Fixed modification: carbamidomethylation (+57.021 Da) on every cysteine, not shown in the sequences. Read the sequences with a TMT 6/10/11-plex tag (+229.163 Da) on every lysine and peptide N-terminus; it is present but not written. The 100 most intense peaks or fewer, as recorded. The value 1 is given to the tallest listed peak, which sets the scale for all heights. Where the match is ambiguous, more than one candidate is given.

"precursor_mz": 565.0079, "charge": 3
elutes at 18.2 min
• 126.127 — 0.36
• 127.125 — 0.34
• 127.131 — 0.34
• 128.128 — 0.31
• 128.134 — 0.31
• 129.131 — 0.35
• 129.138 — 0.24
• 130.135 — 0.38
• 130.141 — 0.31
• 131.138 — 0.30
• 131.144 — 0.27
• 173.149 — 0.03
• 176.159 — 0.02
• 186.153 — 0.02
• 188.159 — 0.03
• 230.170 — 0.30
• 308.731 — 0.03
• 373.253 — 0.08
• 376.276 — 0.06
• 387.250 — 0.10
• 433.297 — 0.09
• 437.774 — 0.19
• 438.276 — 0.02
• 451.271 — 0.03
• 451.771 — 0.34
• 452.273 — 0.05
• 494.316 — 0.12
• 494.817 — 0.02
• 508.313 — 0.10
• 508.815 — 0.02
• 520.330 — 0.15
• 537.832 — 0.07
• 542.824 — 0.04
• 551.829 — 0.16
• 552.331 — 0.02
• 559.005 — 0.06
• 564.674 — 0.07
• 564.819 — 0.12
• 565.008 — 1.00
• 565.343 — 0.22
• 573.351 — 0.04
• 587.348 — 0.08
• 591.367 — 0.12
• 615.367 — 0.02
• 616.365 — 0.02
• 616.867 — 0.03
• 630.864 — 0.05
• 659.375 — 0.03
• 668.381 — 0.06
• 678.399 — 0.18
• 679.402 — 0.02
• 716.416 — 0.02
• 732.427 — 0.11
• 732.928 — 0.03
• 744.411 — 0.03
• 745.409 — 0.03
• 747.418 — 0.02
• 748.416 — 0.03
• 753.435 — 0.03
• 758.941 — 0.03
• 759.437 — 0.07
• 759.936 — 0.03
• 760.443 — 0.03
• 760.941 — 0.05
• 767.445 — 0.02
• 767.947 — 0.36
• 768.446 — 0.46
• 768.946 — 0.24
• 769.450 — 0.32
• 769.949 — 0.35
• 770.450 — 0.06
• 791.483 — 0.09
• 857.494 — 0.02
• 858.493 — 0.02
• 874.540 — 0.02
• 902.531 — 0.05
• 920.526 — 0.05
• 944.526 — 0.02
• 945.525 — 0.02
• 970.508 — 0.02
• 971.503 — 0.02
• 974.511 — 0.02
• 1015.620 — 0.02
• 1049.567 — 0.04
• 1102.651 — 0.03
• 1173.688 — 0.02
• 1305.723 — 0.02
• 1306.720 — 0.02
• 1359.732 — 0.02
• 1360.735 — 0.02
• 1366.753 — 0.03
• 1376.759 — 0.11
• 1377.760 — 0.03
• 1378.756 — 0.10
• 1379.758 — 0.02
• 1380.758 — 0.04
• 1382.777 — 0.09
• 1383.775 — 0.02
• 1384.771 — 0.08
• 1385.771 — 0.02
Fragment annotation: 376.276 -> y1, 433.297 -> y2, 520.330 -> y3, 591.367 -> y4, 678.399 -> y5, 791.483 -> y6, 920.526 -> y7, 1049.567 -> y8, 387.250 -> b3^2, 902.531 -> b4, 451.771 -> b4^2, 1015.620 -> b5, 508.313 -> b5^2, 1102.651 -> b6, 551.829 -> b6^2, 1173.688 -> b7, 587.348 -> b7^2, 630.864 -> b8^2, 659.375 -> b9^2, 573.351 -> y4-H2O, 542.824 -> b6-H2O^2, 874.540 -> a4, 559.005 -> p-H2O^3, 565.008 -> p^3, 230.170 -> whole tag, 126.127 -> reporter, 127.125 -> reporter, 127.131 -> reporter, 128.128 -> reporter, 128.134 -> reporter, 129.131 -> reporter, 129.138 -> reporter, 130.135 -> reporter, 130.141 -> reporter, 131.138 -> reporter, 131.144 -> reporter, 452.273 -> b4^2 isotope, 508.815 -> b5^2 isotope, 552.331 -> b6^2 isotope, 565.343 -> p^3 isotope, 679.402 -> y5 isotope
Proposed sequence: GKEELSASGK, near certain
Modified residues: only the fixed ones
Precursor error: -0.5 ppm
Intensity explained: 64%
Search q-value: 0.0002
Precursor neutral mass: 1692.002 Da
Stretches of unproven order: G1-K2

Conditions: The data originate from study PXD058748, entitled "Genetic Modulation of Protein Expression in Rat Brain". organism=Rattus norvegicus. Protease for the digest: trypsin. Mass spectrometer: Orbitrap Fusion. Fragmentation method: HCD.